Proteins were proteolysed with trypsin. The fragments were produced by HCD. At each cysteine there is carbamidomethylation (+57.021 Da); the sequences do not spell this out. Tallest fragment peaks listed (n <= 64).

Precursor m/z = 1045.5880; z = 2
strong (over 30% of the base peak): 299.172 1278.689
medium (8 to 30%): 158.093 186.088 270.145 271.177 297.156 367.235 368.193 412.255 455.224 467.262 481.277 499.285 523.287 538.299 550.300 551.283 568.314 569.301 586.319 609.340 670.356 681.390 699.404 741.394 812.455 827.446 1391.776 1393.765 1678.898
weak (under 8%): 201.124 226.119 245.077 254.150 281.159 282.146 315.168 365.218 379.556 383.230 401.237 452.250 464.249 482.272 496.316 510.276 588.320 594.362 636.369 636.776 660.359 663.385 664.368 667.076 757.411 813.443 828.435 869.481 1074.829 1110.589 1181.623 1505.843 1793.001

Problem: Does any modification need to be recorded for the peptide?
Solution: No, nothing to report.

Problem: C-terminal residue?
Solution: K (lysine).

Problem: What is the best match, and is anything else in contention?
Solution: NAIISSLIPAGAAVAAFASFAK
ID confidence: very strong

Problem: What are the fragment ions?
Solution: 158.09 (a2), 186.09 (b2), 201.12 (y2-NH3), 226.12 (internal PAG), 271.18 (a3), 281.16 (b3-H2O), 282.15 (b3-NH3), 297.16 (internal PAGA), 299.17 (b3), 365.22 (y3), 368.19 (internal PAGAA), 401.24 (internal IISS), 412.26 (b4), 452.25 (y4), 467.26 (internal PAGAAV), 481.28 (b5-H2O), 499.29 (b5), 523.29 (y5), 568.31 (b6-H2O), 586.32 (b6), 670.36 (y6), 681.39 (b7-H2O), 699.40 (b7), 741.39 (y7), 1110.59 (y12), 1181.62 (y13), 1278.69 (y14), 1391.78 (y15), 1678.90 (y18)